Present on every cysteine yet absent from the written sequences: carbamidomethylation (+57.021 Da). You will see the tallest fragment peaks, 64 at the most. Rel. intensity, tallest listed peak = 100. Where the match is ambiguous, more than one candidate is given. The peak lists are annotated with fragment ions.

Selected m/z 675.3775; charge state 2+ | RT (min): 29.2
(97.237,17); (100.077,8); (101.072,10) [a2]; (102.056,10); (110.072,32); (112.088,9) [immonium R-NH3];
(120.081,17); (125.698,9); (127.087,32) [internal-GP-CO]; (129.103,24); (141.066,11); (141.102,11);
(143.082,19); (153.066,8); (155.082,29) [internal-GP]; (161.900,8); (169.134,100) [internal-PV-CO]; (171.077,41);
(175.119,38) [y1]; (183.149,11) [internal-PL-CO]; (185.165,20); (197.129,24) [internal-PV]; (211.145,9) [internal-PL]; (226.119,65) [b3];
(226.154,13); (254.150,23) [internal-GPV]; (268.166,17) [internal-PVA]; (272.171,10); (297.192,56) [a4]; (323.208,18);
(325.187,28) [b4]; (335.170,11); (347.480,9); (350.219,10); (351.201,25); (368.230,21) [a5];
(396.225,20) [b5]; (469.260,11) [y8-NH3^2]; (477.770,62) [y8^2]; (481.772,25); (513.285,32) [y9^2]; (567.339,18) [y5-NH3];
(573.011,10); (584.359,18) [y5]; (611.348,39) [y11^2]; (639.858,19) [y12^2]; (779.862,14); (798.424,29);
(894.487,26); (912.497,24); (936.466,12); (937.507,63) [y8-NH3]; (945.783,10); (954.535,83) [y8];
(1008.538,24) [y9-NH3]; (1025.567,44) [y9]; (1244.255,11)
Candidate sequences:
1) AGPVAPLCPGRVR, probability 0.99
PTMs: only the fixed ones | Chemical formula: C58H100N20O15S | Calculated monoisotopic mass: 1348.7398 Da | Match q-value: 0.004 | Neutral mass: 1348.740 Da | Residues the ladder does not order: P6-C8, P9-V12

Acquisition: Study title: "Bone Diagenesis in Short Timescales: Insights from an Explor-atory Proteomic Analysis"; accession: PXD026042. The biological material was derived from Rattus rattus. Exploratory bottom-up proteomics of rat limb bones to see how post-mortem conditions affect bone protein decay over short forensic timescales. Whole carcasses and excised fleshed limbs were exposed on a plastic surface, and defleshed bones were buried in soil. Samples were retrieved at intervals over 28 weeks, with 0-week controls. Proteins were digested with trypsin. Instrument: Q Exactive HF.